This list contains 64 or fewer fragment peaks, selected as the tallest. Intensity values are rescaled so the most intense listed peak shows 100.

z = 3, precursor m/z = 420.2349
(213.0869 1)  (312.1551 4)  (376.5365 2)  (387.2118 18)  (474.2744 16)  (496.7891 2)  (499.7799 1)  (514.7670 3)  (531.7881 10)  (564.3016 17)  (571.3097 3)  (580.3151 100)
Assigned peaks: y7^2 = 474.2744; y8^2 = 531.7881; y9^2 = 580.3151; y9^3 = 387.2118; b3 = 312.1551; b8^2 = 499.7799; b9^2 = 564.3016; y9-18^2 = 571.3097; internal PD = 213.0869
Proposed sequence: VPDNRRLFEL 0.99
Molecular formula: C56H91N17O16 | Monoisotopic mass: 1257.6830 Da | Error: -0.1 ppm | Explained intensity: 96% | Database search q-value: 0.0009 | Protein match: EH domain-containing protein 2 (EHD2, Q9NZN4) | Species: Homo sapiens | Residues whose order the peaks leave open: N4-F8

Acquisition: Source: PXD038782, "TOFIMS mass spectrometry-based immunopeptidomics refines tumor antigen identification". In terms of species, the sample is from Homo sapiens. HLA class I and II immunoaffinity purification (W6/32, Tü39, L243); peptides analysed in technical replicates on nanoElute-timsTOF Pro in PASEF mode with CID, or on Ultimate 3000-Orbitrap Fusion Lumos with CID/HCD, 90 min gradient. Conditions of this sample: extract: HLA ligand immunoaffinity purification; method: Orbitrap Fusion Lumos DDA. The experiment did not involve protease digestion of the sample. The technique used to fragment the peptides was CID.